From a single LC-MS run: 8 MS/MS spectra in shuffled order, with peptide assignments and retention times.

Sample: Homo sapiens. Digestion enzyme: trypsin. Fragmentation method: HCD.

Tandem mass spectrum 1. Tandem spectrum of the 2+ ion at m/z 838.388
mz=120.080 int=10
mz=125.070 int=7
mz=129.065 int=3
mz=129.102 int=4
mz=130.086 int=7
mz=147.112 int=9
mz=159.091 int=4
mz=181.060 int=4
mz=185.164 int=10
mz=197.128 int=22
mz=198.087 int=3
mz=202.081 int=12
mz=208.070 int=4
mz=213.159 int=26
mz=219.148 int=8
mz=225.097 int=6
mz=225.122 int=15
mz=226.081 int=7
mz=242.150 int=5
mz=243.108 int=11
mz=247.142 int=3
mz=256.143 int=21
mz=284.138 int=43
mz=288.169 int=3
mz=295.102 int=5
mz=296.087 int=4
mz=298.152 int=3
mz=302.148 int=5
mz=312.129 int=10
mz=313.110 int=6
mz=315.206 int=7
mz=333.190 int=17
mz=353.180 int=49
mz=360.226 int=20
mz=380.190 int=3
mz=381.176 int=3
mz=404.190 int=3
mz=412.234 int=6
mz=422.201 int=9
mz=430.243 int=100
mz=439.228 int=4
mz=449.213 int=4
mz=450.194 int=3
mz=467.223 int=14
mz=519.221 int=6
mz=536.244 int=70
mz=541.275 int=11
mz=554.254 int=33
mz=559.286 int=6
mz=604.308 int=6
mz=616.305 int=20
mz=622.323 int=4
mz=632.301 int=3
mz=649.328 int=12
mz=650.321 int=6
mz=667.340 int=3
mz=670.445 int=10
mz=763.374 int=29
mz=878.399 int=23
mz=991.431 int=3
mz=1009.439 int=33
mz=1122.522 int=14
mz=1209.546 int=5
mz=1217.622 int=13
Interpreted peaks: 120.080 = F immonium, 129.102 = y1-H2O, 130.086 = y1-NH3, 147.112 = y1, 159.091 = W immonium, 197.128 = a2, 202.081 = internal NS, 225.122 = b2, 242.150 = internal LQ, 243.108 = internal QN, 256.143 = internal PW-CO, 284.138 = internal PW, 333.190 = y2, 353.180 = b3, 412.234 = y3-H2O, 430.243 = y3, 439.228 = a4, 449.213 = b4-H2O, 450.194 = b4-NH3, 467.223 = b4, 536.244 = b5-H2O, 541.275 = y4-H2O, 554.254 = b5, 559.286 = y4, 616.305 = y5, 649.328 = b6-H2O, 667.340 = b6, 763.374 = y6, 878.399 = y7, 991.431 = y8-H2O, 1009.439 = y8, 1122.522 = y9, 1209.546 = y10
Proposed peptide: (pyro)-QLQNSLMDFGEPWK
Confidence: 99%
Other candidates: none
Elution time: 52.4 minutes

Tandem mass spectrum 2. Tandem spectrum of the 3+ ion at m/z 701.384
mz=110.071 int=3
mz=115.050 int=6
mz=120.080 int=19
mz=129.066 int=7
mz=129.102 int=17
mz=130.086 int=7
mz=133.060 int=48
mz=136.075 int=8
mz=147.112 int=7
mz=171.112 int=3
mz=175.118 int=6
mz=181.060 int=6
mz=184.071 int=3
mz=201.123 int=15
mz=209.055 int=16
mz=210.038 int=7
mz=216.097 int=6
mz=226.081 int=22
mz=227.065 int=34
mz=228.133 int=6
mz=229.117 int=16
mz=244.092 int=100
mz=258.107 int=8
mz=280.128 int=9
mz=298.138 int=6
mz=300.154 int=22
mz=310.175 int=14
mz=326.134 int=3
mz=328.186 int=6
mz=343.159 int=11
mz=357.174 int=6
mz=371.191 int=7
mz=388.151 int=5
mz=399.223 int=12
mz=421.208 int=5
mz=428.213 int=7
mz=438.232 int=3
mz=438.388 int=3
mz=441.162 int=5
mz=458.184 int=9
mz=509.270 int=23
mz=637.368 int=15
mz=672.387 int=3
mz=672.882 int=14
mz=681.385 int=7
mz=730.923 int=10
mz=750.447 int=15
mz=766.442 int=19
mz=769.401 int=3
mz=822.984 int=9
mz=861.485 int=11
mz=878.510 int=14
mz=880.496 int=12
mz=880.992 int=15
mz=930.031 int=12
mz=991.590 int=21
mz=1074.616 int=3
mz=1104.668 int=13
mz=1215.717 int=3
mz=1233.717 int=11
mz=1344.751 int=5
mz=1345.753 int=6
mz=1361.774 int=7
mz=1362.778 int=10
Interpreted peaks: 129.102 = y1-H2O, 130.086 = y1-NH3, 136.075 = Y immonium, 147.112 = y1, 171.112 = internal AV, 201.123 = internal DI-CO, 216.097 = a2, 226.081 = b2-H2O, 227.065 = b2-NH3, 228.133 = internal QV, 229.117 = internal DI, 244.092 = b2, 258.107 = internal QE, 300.154 = internal DIA, 310.175 = y2, 326.134 = b3-NH3, 328.186 = internal VDI, 343.159 = b3, 357.174 = internal VQE, 371.191 = internal QEL, 399.223 = internal VDIA, 421.208 = y3-NH3, 428.213 = internal AVQE, 438.232 = y3, 441.162 = b4-NH3, 458.184 = b4, 509.270 = y4, 637.368 = y5, 672.387 = y11-H2O++, 672.882 = y11-NH3++, 681.385 = y11++, 730.923 = y12++, 750.447 = y6, 766.442 = y13++, 822.984 = y14++, 861.485 = y7-NH3, 878.510 = y7, 880.496 = y15++, 880.992 = y15++ isotope, 930.031 = y16++, 991.590 = y8, 1104.668 = y9, 1233.717 = y10, 1344.751 = y11-NH3, 1345.753 = y11-NH3 isotope, 1361.774 = y11, 1362.778 = y11 isotope
Proposed peptide: DQVDIAVQELLQLKAQYK
Confidence: 99%
Other candidates: none
Elution time: 49.7 minutes

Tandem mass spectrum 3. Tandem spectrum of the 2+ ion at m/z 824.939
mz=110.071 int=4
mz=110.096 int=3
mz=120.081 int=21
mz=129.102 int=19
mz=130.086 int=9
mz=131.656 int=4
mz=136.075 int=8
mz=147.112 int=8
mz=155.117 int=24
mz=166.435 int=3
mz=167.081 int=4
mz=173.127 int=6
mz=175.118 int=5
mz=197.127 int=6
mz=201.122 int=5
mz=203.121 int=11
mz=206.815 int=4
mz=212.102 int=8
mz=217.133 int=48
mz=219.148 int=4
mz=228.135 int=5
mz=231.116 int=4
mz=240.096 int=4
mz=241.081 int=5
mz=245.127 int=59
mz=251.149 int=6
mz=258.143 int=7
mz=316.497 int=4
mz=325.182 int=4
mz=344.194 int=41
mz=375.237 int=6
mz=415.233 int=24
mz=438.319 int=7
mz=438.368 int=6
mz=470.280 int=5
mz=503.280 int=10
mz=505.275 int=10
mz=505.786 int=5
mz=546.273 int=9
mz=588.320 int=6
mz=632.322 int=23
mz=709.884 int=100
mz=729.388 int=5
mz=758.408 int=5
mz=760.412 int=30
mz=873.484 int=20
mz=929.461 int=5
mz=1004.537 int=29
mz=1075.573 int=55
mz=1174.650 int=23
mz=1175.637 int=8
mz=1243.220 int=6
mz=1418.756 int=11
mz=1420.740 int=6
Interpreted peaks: 120.081 = F immonium, 129.102 = y1-H2O, 130.086 = y1-NH3, 147.112 = y1, 203.121 = a2, 217.133 = internal PF-CO, 228.135 = internal NL, 231.116 = b2, 245.127 = internal PF, 258.143 = y2-H2O, 344.194 = internal PFV, 415.233 = internal PFVA, 503.280 = y4, 546.273 = internal PFVAM, 632.322 = y5, 709.884 = y12++, 760.412 = y6, 1004.537 = y8, 1075.573 = y9, 1174.650 = y10, 1418.756 = y12
Proposed peptide: VMPFVAMIKENLEK
Confidence: 99%
Other candidates: none
Elution time: 49.5 minutes

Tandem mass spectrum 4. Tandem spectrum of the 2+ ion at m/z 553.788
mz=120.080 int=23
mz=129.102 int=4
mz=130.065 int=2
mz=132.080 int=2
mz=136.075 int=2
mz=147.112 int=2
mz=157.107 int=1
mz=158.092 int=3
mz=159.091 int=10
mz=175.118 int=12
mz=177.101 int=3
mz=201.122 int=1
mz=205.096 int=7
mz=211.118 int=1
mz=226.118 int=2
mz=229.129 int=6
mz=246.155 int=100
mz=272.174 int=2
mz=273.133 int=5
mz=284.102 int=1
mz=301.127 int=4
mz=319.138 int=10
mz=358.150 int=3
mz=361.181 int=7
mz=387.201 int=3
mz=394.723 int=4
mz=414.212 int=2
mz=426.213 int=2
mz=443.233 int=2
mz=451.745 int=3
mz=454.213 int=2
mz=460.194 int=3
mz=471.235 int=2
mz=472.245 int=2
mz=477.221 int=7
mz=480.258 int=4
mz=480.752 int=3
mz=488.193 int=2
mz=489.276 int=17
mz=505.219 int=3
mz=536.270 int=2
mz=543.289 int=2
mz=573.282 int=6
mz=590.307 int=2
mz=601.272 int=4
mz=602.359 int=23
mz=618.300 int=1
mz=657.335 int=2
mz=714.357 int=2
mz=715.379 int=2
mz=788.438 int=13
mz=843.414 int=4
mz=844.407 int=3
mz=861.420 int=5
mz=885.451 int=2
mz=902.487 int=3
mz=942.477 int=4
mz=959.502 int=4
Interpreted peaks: 120.080 = F immonium, 157.107 = y1-H2O, 158.092 = y1-NH3, 159.091 = W immonium, 175.118 = y1, 177.101 = a2, 205.096 = b2, 229.129 = y2-NH3, 246.155 = y2, 301.127 = b3-H2O, 319.138 = b3, 358.150 = internal GNW, 361.181 = y3, 394.723 = y6++, 414.212 = internal NWL, 443.233 = y7-NH3++, 451.745 = y7++, 471.235 = internal GNWL, 472.245 = y4-NH3, 477.221 = a4, 480.258 = y8++, 488.193 = b4-NH3, 489.276 = y4, 505.219 = b4, 543.289 = internal WLKD, 590.307 = a5, 601.272 = b5-NH3, 602.359 = y5, 618.300 = b5, 788.438 = y6, 843.414 = b7-H2O, 861.420 = b7, 885.451 = y7-NH3, 902.487 = y7, 942.477 = y8-NH3, 959.502 = y8
Proposed peptide: FGNWLKDAR
Confidence: 99%
Other candidates: none
Elution time: 33.3 minutes

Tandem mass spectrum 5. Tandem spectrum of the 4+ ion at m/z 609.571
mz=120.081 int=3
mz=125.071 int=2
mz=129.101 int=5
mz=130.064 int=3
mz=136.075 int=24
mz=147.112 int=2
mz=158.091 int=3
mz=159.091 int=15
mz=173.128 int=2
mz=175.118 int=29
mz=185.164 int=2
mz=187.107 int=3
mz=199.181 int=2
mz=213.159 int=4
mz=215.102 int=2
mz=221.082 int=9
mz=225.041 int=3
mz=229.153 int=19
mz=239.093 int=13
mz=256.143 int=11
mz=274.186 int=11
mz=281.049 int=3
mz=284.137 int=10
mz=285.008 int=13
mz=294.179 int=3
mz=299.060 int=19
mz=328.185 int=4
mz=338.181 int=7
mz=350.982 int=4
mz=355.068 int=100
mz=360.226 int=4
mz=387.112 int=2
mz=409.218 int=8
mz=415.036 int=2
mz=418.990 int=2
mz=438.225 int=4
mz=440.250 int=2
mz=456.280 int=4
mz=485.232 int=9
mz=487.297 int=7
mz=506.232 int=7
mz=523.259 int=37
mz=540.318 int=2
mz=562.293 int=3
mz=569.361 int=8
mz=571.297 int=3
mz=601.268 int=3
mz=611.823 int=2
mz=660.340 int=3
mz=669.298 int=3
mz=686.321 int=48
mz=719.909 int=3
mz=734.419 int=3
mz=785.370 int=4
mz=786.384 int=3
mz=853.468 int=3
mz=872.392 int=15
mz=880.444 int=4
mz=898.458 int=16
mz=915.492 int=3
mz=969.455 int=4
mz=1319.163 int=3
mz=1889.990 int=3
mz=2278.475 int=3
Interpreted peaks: 136.075 = Y immonium, 158.091 = y1-NH3, 159.091 = W immonium, 175.118 = y1, 185.164 = internal VL-CO, 187.107 = internal DV-CO, 213.159 = internal VL, 215.102 = internal DV, 256.143 = internal PW-CO, 284.137 = internal PW, 328.185 = internal DVL, 338.181 = y2, 409.218 = y3, 456.280 = internal DVLK, 485.232 = y7++, 506.232 = y4-NH3, 523.259 = y4, 562.293 = b10-H2O++, 571.297 = b10++, 611.823 = b11-H2O++, 669.298 = y5-NH3, 785.370 = b7, 872.392 = y6, 880.444 = b8-H2O, 898.458 = b8, 969.455 = y7
Proposed peptide: EEGVRDVLKDVLLPWYNAYR
Confidence: 99%
Other candidates: none
Elution time: 54.0 minutes

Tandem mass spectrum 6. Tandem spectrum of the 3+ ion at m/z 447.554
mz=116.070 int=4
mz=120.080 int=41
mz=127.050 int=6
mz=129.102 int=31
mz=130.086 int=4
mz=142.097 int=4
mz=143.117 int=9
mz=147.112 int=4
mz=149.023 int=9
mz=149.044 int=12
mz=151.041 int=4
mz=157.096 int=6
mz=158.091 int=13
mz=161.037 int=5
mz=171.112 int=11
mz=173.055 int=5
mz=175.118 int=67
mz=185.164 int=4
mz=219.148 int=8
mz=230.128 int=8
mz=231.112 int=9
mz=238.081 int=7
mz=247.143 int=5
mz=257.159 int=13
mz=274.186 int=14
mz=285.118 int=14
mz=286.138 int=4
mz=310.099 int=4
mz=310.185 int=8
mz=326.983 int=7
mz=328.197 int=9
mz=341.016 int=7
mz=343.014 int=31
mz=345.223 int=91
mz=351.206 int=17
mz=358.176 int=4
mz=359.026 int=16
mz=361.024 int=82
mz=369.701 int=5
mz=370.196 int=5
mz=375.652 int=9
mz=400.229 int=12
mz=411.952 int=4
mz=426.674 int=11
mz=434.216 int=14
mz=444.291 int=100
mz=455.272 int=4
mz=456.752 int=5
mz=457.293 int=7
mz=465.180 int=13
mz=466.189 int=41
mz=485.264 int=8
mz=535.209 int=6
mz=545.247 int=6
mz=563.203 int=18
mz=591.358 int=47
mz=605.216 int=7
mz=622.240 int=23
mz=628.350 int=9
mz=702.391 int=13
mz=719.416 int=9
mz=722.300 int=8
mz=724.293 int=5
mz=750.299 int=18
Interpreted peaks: 120.080 = F immonium, 143.117 = internal VA-CO, 158.091 = y1-NH3, 171.112 = internal VA, 175.118 = y1, 219.148 = internal FV-CO, 247.143 = internal FV, 257.159 = y2-NH3, 274.186 = y2, 328.197 = y3-NH3, 345.223 = y3, 444.291 = y4, 591.358 = y5, 702.391 = y6-NH3, 719.416 = y6
Proposed peptide: DMKSC(cam)QFVAVR
Confidence: 90%
Other candidates: none
Elution time: 26.1 minutes

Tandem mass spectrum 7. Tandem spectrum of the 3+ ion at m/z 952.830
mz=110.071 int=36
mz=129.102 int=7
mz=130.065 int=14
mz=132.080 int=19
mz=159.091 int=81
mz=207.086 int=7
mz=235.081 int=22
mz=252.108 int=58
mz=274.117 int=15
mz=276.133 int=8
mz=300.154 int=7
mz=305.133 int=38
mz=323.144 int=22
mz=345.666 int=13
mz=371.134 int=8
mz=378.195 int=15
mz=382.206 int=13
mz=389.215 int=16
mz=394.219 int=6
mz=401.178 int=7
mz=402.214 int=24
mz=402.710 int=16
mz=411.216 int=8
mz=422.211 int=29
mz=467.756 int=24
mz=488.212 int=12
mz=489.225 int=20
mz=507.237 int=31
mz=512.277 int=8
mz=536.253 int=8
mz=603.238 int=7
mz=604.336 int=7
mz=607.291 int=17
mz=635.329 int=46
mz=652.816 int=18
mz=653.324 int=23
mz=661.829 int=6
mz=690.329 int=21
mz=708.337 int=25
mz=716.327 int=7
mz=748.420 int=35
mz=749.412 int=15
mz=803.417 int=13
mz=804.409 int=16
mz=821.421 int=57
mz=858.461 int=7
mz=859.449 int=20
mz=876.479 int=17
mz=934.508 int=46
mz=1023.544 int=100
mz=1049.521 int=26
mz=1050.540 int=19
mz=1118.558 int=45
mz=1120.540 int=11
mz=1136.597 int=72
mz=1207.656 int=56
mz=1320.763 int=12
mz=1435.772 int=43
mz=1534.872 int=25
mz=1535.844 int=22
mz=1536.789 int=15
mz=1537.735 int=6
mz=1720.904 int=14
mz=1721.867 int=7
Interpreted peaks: 110.071 = H immonium, 129.102 = y1-H2O, 159.091 = W immonium, 235.081 = b2-NH3, 252.108 = b2, 274.117 = internal SW, 276.133 = internal FQ, 300.154 = internal DIA, 305.133 = b3-H2O, 323.144 = b3, 345.666 = b7-H2O++, 378.195 = y4, 389.215 = internal IFQ, 394.219 = a4, 401.178 = internal WVD, 402.214 = b8-H2O++, 402.710 = b8-NH3++, 411.216 = b8++, 422.211 = b4, 467.756 = b9++, 488.212 = internal DSWV, 489.225 = y5-H2O, 507.237 = y5, 512.277 = y9++, 536.253 = b5, 604.336 = y11++, 607.291 = b6, 635.329 = y6, 652.816 = b12-H2O++, 653.324 = b12-NH3++, 661.829 = b12++, 690.329 = b7-H2O, 708.337 = b7, 748.420 = y7, 803.417 = b8-H2O, 804.409 = b8-NH3, 821.421 = b8, 858.461 = y8-H2O, 859.449 = y8-NH3, 876.479 = y8, 934.508 = b9, 1023.544 = y9, 1049.521 = b10, 1118.558 = b11-H2O, 1207.656 = y11, 1320.763 = y12, 1435.772 = y13, 1720.904 = y15
Proposed peptide: HNAVNATLIDSWVDIAIFQLKEGSSK
Confidence: 99%
Other candidates: none
Elution time: 56.5 minutes

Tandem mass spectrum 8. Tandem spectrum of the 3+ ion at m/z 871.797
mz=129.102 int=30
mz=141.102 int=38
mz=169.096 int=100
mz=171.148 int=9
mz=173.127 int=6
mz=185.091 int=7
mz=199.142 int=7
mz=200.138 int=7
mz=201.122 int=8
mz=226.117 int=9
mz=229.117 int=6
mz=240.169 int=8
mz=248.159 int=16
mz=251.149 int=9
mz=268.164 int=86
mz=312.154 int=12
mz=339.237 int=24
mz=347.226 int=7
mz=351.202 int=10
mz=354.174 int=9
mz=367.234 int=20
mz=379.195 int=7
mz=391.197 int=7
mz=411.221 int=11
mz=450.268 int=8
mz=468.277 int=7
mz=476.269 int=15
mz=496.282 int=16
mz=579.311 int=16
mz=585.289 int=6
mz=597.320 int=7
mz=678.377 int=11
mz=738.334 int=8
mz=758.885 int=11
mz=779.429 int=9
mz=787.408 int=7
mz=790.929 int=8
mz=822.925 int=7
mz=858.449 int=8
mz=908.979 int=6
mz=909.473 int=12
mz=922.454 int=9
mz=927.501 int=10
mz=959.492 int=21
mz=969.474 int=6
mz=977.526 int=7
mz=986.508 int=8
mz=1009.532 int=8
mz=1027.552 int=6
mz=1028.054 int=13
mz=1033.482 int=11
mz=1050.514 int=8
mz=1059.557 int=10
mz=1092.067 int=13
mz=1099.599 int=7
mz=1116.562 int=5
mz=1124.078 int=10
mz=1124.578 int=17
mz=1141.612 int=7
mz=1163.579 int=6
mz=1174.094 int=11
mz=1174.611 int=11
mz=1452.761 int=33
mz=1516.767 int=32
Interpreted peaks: 129.102 = y1-H2O, 141.102 = a2, 169.096 = b2, 171.148 = internal VV-CO, 173.127 = internal TV-CO, 199.142 = internal VV, 200.138 = internal AK, 201.122 = internal TV, 226.117 = internal PQ, 229.117 = internal VE, 240.169 = a3, 248.159 = y2, 268.164 = b3, 339.237 = a4, 347.226 = y3, 354.174 = internal PQQ, 367.234 = b4, 468.277 = a5, 476.269 = y4, 496.282 = b5, 579.311 = b6-H2O, 597.320 = b6, 678.377 = b7-H2O, 738.334 = y6, 758.885 = y13++, 779.429 = b8-H2O, 790.929 = y14-CH4SO++, 822.925 = y14++, 858.449 = y15++, 908.979 = y16++, 909.473 = y16++ isotope, 922.454 = y8, 927.501 = y17-CH4SO++, 959.492 = y17++, 986.508 = y9-CH4SO, 1027.552 = y19-CH4SO++, 1028.054 = y19-CH4SO++ isotope, 1033.482 = y9-NH3, 1050.514 = y9, 1059.557 = y19++, 1099.599 = y10-CH4SO, 1124.078 = y20++, 1124.578 = y20++ isotope, 1163.579 = y10, 1174.611 = b22-H2O++, 1452.761 = y13-CH4SO, 1516.767 = y13
Proposed peptide: PAVVETVTTAKPQQIQALM(ox)DEVTK
Confidence: 99%
Other candidates: none
Elution time: 39.4 minutes